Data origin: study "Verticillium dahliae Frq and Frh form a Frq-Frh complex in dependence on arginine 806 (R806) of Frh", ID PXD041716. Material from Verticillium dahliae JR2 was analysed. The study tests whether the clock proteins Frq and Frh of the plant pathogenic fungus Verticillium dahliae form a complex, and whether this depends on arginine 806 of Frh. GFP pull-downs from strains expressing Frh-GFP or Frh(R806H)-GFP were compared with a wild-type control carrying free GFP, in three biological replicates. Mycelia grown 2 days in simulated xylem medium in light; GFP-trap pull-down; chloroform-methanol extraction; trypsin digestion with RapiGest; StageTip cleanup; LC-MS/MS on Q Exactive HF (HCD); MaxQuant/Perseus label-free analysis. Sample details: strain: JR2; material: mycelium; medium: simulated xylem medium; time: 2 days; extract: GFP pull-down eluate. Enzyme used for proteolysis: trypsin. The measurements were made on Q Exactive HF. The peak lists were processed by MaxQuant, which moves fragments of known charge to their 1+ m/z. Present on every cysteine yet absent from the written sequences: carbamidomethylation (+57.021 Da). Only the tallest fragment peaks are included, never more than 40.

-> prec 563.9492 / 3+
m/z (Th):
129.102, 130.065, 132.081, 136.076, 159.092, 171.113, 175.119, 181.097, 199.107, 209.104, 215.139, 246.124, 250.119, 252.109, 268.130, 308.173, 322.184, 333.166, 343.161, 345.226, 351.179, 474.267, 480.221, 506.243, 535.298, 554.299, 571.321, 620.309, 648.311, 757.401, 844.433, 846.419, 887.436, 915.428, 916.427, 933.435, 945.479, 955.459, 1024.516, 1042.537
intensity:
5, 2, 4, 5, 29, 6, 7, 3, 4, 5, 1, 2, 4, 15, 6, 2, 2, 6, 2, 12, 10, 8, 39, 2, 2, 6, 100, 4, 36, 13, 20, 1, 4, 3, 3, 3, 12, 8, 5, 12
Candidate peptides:
#1 HNVEPAPTSWPEGLR (secure, 99%)
Precursor mass error: -0.8 ppm | Matched intensity: 85% | Cleavages seen: 11 of 14 | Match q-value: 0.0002 | Measured neutral mass: 1688.826 Da | Specificity: one end was not made by the enzyme | Residues the ladder does not order: H1-N2, P5-A6, G13-L14
Annotated peaks:
y1 175.12
y3 345.23
y4 474.27
y5 571.32
y6 757.40
y7 844.43
y8 945.48
y9 1042.54
b2 252.11
b3 351.18
b4 480.22
b6 648.31
b8 846.42
y5-NH3 554.30
y9-H2O 1024.52
b3-H2O 333.17
b9-H2O 915.43
int GL 171.11
int PT-H2O 181.10
int PT 199.11
int NVE 343.16
immonium W 159.09
b9-H2O M+1 916.43